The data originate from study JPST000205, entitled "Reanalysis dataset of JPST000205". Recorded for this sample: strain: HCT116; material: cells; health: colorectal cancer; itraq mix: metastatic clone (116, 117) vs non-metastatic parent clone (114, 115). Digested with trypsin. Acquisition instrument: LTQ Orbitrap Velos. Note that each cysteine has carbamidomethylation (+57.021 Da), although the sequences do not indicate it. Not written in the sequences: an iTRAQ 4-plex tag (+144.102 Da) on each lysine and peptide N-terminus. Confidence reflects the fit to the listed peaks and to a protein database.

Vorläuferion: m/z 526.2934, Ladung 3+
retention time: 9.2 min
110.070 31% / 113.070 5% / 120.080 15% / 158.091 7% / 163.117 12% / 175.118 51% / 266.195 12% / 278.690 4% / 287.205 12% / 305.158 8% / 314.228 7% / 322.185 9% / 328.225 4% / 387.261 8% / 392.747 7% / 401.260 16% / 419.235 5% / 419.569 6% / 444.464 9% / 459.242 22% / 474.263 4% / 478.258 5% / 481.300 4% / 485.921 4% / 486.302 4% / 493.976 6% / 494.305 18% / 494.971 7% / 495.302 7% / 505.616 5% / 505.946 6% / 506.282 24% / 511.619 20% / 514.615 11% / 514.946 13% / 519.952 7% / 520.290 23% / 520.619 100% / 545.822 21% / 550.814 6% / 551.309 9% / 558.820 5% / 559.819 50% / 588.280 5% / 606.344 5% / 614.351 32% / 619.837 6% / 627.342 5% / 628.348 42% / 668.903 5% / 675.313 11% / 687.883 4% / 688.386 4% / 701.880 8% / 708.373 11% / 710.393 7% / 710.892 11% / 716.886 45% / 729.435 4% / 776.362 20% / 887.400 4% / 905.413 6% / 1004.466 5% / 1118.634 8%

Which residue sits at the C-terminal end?
That is arginine (R).

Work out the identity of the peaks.
175.118 → y1
322.185 → y2
459.242 → y3
588.280 → y4
675.313 → y5
776.362 → y6
905.413 → y7
1004.466 → y8
287.205 → b2^2
401.260 → b4^2
495.302 → b6^2
1118.634 → b7
559.819 → b7^2
628.348 → b8^2
701.880 → b9^2
158.091 → y1-NH3
305.158 → y2-NH3
887.400 → y7-H2O
278.690 → b2-NH3^2
328.225 → b3-NH3^2
392.747 → b4-NH3^2
550.814 → b7-H2O^2
551.309 → b7-NH3^2
619.837 → b8-NH3^2
520.290 → p-H2O^3
520.619 → p-NH3^3
110.070 → immonium H
120.080 → immonium F

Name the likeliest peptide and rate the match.
KRVETSEHFR, very likely, 90%

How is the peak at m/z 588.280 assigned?
m/z 588.280: y4, the last 4 residues (EHFR), charge 1+.

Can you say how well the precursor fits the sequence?
The m/z should be 526.2981 in theory, so the error is -9.0 ppm.

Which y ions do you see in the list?
y1, y2, y3, y4, y5, y6, y7 and y8.

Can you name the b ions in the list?
b2, b4, b6, b7, b8 and b9.